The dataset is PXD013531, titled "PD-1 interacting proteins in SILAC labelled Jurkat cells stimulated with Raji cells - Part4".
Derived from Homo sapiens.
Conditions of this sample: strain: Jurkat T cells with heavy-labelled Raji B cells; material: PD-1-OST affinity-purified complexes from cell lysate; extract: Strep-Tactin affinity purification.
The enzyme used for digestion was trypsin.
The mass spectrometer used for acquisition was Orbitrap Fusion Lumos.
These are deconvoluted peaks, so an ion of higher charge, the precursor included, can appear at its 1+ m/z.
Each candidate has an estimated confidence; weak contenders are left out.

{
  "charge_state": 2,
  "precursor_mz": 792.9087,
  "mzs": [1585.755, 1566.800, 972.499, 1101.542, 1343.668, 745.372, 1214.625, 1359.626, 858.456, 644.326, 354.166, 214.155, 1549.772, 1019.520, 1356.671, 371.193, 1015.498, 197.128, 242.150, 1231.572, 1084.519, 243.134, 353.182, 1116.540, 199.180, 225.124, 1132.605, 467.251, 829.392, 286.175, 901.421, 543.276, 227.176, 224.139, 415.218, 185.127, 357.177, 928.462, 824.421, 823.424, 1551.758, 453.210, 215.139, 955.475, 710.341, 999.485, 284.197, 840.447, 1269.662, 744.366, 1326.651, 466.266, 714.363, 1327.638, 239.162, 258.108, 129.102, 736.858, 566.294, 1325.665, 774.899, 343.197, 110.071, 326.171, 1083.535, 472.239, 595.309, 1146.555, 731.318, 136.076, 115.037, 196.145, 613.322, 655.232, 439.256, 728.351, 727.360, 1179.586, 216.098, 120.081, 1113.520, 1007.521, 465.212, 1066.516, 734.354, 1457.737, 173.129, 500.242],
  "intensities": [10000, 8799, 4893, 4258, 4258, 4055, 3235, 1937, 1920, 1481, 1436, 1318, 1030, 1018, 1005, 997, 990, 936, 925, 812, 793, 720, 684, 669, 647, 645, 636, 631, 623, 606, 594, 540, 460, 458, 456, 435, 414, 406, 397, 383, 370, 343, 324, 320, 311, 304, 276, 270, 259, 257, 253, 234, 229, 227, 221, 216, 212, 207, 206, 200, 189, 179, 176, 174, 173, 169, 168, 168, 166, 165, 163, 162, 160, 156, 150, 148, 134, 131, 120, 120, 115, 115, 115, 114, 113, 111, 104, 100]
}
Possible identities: {"QLELENLTTQETR(+10)": "99%"}
Calculated monoisotopic mass: 1583.8030 Da; Mass error: -0.1 ppm; Matched intensity: 53%; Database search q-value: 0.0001; From protein: Tyrosine-protein phosphatase non-receptor type 1 (PTPN1, P18031); Residues: 157-169; Taxon: Homo sapiens; Observed mass: 1583.803 Da; Residues the ladder does not order: Q1-L2
Labelled peaks: y1 (185.127), LT-H2O internal (197.128), a2 (214.155), LT internal (215.139), b2-H2O (224.139), b2-NH3 (225.124), b2 (242.150), LE internal (243.134), QE internal (258.108), y2 (286.175), a3 (343.197), b3-H2O (353.182), b3-NH3 (354.166), LEN internal (357.177), b3 (371.193), y3 (415.218), b4-H2O (466.266), b4-NH3 (467.251), y4 (543.276), b5-H2O (595.309), b5 (613.322), y5 (644.326), b6-NH3 (710.341), b6 (727.360), y6-NH3 (728.351), y6 (745.372), b7-NH3 (823.424), b7-NH3 iso1 (824.421), b7 (840.447), y7 (858.456), y8-NH3 (955.475), y8 (972.499), y9-H2O (1083.535), y9-NH3 (1084.519), y9 (1101.542), y10 (1214.625), y11-H2O (1325.665), y11-NH3 (1326.651), y11-NH3 iso1 (1327.638), y11 (1343.668)